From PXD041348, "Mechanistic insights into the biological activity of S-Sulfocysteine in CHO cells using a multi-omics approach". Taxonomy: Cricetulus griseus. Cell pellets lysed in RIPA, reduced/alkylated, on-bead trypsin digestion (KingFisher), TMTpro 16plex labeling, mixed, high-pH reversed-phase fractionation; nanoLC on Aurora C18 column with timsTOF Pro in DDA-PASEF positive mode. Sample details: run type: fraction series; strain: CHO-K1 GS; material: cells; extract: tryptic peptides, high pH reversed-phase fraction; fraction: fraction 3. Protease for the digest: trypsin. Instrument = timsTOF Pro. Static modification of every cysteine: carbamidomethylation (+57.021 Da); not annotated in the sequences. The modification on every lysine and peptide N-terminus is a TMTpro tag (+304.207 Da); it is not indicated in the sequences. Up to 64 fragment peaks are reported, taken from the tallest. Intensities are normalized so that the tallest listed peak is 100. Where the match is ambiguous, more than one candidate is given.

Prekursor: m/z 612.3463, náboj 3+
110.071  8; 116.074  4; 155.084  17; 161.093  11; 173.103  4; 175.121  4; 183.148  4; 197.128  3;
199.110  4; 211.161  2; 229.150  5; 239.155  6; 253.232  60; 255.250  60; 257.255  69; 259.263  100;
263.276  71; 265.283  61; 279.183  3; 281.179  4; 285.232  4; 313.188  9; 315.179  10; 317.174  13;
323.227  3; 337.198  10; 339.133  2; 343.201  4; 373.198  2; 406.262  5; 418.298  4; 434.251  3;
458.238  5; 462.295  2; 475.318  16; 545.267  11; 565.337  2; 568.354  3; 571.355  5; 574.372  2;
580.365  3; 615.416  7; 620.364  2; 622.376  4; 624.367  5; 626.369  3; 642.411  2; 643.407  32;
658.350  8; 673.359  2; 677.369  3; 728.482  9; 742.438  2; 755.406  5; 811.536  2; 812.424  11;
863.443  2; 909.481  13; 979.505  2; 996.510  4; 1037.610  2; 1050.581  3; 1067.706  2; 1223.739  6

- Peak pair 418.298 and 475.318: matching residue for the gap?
  Gap 57.020: glycine (G), residue mass 57.021.

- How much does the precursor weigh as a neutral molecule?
  First m/z − 1.00728, then × 3: 1834.017 Da.

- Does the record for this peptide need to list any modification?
  None.

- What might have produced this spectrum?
  1) LGPAPVSPGPLSPEGR, 99%

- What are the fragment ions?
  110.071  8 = unknown; 116.074  4 = unknown; 155.084  17 = unknown; 161.093  11 = unknown; 173.103  4 = unknown; 175.121  4 = y1+; 183.148  4 = unknown; 197.128  3 = unknown;
199.110  4 = unknown; 211.161  2 = unknown; 229.150  5 = unknown; 239.155  6 = unknown; 253.232  60 = unknown; 255.250  60 = unknown; 257.255  69 = unknown; 259.263  100 = unknown;
263.276  71 = unknown; 265.283  61 = unknown; 279.183  3 = unknown; 281.179  4 = unknown; 285.232  4 = unknown; 313.188  9 = unknown; 315.179  10 = unknown; 317.174  13 = unknown;
323.227  3 = unknown; 337.198  10 = unknown; 339.133  2 = unknown; 343.201  4 = unknown; 373.198  2 = unknown; 406.262  5 = unknown; 418.298  4 = b1+; 434.251  3 = unknown;
458.238  5 = y4+; 462.295  2 = unknown; 475.318  16 = b2+; 545.267  11 = y5+; 565.337  2 = unknown; 568.354  3 = unknown; 571.355  5 = unknown; 574.372  2 = unknown;
580.365  3 = unknown; 615.416  7 = a4+; 620.364  2 = unknown; 622.376  4 = unknown; 624.367  5 = unknown; 626.369  3 = unknown; 642.411  2 = unknown; 643.407  32 = b4+;
658.350  8 = y6+; 673.359  2 = unknown; 677.369  3 = unknown; 728.482  9 = unknown; 742.438  2 = unknown; 755.406  5 = y7+; 811.536  2 = unknown; 812.424  11 = y8+;
863.443  2 = unknown; 909.481  13 = y9+; 979.505  2 = unknown; 996.510  4 = y10+; 1037.610  2 = unknown; 1050.581  3 = unknown; 1067.706  2 = unknown; 1223.739  6 = unknown

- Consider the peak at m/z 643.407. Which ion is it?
  The signal at m/z 643.407 corresponds to b4+, namely the first 4 residues (LGPA), charge 1+.

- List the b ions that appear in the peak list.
  b1, b2 and b4.

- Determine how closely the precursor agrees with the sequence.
  Error in ppm: -5.6 (calculated m/z 612.3497).